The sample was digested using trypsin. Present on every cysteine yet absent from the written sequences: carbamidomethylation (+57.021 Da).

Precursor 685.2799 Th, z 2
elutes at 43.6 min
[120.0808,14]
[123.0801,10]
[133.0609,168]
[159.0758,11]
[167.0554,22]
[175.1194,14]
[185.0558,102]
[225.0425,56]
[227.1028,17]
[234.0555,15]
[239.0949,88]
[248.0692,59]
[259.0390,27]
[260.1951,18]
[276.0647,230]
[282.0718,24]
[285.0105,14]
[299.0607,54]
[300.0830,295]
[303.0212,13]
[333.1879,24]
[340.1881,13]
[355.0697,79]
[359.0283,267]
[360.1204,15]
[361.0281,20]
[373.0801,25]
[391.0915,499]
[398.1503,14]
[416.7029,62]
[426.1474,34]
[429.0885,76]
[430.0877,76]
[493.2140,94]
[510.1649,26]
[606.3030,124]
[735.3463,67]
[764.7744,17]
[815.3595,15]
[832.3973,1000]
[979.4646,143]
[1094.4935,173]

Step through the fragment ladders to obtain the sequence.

The precursor has m/z 685.2799 and charge 2+, which gives a neutral mass of 1368.545 Da.

Starting from water plus a proton (19.018), the y series reads from the C-terminus:
y1 175.1194: +156.1016 = R
y3 333.1879: +158.0685 = a mass that would fit A + S, or G + T
y4 493.2140: +160.0261 = C(+57.02)
y5 606.3030: +113.0890 = L/I
y6 735.3463: +129.0433 = E
y7 832.3973: +97.0510 = P
y8 979.4646: +147.0673 = F
y9 1094.4935: +115.0289 = D
Mass difference, last y ion to MH+: 275.06 = a mass that would fit C(+57.02) + D

From the N-terminus, the b series, with one proton (1.007) as its origin:
b2 276.0647: +275.0574 = a mass that would fit C(+57.02) + D
b3 391.0915: +115.0268 = D

The steps fix {275.0574}DFPELC{158.0685}R, where a mass stands for residues that they leave open. Read L as L or I.

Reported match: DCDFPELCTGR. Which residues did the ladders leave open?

275.0574 = DC(+57.02) (calculated 275.058)
158.0685 = TG (calculated 158.069)
Total: 1368.544 Da calculated, 1368.545 Da from the precursor.

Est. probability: 99%
Peak assignments:
mz,ion
175.12,y1 +R
333.19,y3 +TG
493.21,y4 +C
606.30,y5 +L
735.35,y6 +E
832.40,y7 +P
416.70,y7++
979.46,y8 +F
1094.49,y9 +D
276.06,b2 +DC
391.09,b3 +D
373.08,b3-H2O
248.07,a2
159.08,int. TG
227.10,int. PE
340.19,int. PEL
120.08,imm. F